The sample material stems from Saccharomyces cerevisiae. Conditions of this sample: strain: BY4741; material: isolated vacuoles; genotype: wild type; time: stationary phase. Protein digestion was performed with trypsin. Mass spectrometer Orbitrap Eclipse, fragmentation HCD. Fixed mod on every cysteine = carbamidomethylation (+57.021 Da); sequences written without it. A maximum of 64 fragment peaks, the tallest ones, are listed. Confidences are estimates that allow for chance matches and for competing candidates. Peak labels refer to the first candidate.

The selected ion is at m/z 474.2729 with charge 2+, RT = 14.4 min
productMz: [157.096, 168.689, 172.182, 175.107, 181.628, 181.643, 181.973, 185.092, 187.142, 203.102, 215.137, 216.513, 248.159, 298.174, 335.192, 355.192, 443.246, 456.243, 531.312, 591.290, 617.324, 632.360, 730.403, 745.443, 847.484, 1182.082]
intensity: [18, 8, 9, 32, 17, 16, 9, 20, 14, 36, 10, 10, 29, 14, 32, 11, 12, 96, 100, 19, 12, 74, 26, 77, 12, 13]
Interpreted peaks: 248.159 [y2 +TK] | 335.192 [y3 +S] | 531.312 [y5 +PV] | 632.360 [y6 +T] | 745.443 [y7 +L] | 203.102 [b2 +TT] | 185.092 [b2-H2O] | 298.174 [b3-H2O] | 175.107 [a2] | 187.142 [internal-TL-CO] | 215.137 [internal-TL]
Potential peptides:
* TTLTPVSTK (firm, 99%)
Modified residues: none | Bonds covered: 5 of 8 | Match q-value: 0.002 | From protein: Protein MMF1, mitochondrial (MMF1, P40185) | Organism: Saccharomyces cerevisiae | Stretches of unproven order: P5-V6, T8-K9